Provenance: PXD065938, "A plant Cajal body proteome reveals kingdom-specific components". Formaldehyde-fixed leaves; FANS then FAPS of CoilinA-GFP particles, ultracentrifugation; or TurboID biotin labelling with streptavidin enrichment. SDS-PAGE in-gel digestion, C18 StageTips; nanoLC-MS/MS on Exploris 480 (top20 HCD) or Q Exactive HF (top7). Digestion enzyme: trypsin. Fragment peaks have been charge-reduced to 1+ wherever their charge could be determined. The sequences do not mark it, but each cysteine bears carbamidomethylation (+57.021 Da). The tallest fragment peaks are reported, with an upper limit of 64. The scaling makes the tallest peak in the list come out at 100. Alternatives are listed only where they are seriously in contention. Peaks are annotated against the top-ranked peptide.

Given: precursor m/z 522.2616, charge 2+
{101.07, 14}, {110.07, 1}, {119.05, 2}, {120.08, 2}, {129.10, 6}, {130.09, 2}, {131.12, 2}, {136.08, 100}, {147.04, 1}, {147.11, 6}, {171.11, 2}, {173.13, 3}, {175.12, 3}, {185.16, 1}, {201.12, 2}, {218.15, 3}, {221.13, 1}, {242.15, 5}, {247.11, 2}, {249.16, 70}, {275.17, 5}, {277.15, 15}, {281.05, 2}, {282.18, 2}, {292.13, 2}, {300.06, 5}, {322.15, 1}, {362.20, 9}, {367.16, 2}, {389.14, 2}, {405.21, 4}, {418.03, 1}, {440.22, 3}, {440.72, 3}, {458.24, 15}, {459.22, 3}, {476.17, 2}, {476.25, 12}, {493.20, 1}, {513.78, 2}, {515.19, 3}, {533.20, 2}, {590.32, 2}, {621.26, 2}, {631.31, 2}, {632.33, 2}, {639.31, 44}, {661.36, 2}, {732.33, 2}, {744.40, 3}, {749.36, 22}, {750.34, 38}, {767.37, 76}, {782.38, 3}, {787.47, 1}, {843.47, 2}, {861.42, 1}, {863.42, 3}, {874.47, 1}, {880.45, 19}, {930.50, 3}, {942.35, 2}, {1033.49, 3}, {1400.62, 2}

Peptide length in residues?
It has 9 residues.

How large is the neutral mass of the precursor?
Evaluating 2 × (m/z − 1.00728) gives 1042.509 Da.

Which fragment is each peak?
147.11: y1+ +K, 218.15: y2+ +A, 275.17: y3+ +G, 362.20: y4+ +S, 476.25: y5+ +N, 639.31: y6+ +Y, 767.37: y7+ +Q, 880.45: y8+ +L, 277.15: b2+ +YL, 405.21: b3+ +Q, 129.10: y1-H2O+, 130.09: y1-NH3+, 201.12: y2-NH3+, 458.24: y5-H2O+, 459.22: y5-NH3+, 749.36: y7-H2O+, 750.34: y7-NH3+, 863.42: y8-NH3+, 249.16: a2+, 242.15: internal LQ, 292.13: internal QY, 493.20: internal QYNS, 101.07: imm(Q), 136.08: imm(Y)

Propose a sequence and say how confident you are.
{"YLQYNSGAK": "99%"}

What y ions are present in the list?
y1, y2, y3, y4, y5, y6, y7 and y8.

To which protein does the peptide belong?
Far upstream element-binding protein 1-like isoform X1 (LOC104246626, A0A1U7YNH1, Nicotiana sylvestris), residues 251 to 259; number of other genes with the same peptide: 2.

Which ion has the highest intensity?
That peak, m/z 136.08, is imm(Y): the immonium ion of tyrosine.